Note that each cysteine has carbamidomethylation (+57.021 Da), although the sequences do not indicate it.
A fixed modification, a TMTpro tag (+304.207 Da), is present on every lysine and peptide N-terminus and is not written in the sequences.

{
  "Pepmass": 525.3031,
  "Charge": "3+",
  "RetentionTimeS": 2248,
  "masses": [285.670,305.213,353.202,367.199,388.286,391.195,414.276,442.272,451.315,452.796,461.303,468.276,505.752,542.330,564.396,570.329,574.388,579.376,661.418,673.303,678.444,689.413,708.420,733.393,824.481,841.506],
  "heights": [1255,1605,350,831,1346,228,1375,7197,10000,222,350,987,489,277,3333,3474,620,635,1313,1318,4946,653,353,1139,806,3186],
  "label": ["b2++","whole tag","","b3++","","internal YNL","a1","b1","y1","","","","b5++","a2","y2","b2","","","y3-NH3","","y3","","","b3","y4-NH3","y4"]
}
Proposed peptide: HQYYNLK (confidence 0.99)
Mods: only the fixed ones | Elemental formula: C61[13C]14H114N14[15N]4O18 | Intensity explained: 86% | Bonds covered: 6 of 6 | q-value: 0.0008 | Source protein: General transcription factor IIF subunit 2 (GTF2F2, P13984) | Position in protein: 194-200 | Protein's organism: Homo sapiens | Order not fixed by the main ion series: none

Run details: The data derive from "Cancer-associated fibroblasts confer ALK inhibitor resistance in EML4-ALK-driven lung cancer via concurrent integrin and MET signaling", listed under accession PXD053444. The sample derives from Homo sapiens. Conditions of this sample: run type: fraction series; extract: whole proteome (no phospho-enrichment); tmt channels: vehicle (DMSO) or ALK inhibitor (AL1), monoculture or coculture with fibroblasts, 4 replicates each; fraction: 19. Digestion: trypsin. MS/MS acquired on Q Exactive.